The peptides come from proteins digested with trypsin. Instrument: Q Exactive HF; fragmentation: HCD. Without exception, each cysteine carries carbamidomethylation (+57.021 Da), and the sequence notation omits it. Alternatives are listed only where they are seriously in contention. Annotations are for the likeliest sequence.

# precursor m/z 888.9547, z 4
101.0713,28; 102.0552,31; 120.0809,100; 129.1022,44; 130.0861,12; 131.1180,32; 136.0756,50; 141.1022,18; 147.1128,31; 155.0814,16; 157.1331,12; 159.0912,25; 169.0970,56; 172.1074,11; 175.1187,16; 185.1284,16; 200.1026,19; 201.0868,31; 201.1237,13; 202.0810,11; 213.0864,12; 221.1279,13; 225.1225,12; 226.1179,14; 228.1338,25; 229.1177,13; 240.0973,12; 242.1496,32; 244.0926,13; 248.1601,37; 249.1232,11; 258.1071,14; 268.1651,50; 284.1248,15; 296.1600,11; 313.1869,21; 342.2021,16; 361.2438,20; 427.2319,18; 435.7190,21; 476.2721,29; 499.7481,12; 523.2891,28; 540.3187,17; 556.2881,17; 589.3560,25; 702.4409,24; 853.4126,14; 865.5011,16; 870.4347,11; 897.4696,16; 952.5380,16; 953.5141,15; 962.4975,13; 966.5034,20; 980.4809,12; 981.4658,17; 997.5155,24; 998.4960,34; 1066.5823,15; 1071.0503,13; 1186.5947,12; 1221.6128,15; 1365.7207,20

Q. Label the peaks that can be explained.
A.
y1 147.11
y2 248.16
y3 361.24
y4 476.27
y5 589.36
y6 702.44
y7 865.50
y8 952.54
y9 1066.58
y12 1365.72
y15++ 897.47
y17++ 997.52
y18++ 1071.05
y21++ 1221.61
b2 200.10
b3 313.19
b4 427.23
b5 540.32
b8 870.43
b9 998.50
y1-H2O 129.10
y1-NH3 130.09
b3-NH3 296.16
b5-NH3 523.29
b8-NH3 853.41
b9-H2O 980.48
b9-NH3 981.47
a1 101.07
a2 172.11
AL-CO internal 157.13
AL internal 185.13
AE internal 201.09
LS internal 201.12
SN internal 202.08
TF-CO internal 221.13
LN internal 228.13
ID internal 229.12
EQ-H2O internal 240.10
QL internal 242.15
NE internal 244.09
TF internal 249.12
EQ internal 258.11
LID internal 342.20
immonium E 102.06
immonium F 120.08
immonium Y 136.08
immonium W 159.09

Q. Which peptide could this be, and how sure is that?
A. QALNLSNEQLAETFAEWNKGELNSYLIDITK
P(correct): 0.90

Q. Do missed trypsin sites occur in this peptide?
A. It contains 1, located after K19.

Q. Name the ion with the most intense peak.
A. Assignment for m/z 120.0809: immonium F, i.e. the immonium ion of phenylalanine.

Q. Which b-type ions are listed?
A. b2, b3, b4, b5, b8 and b9.

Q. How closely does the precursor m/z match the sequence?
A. We calculate m/z 888.9519, so the error is +3.2 ppm.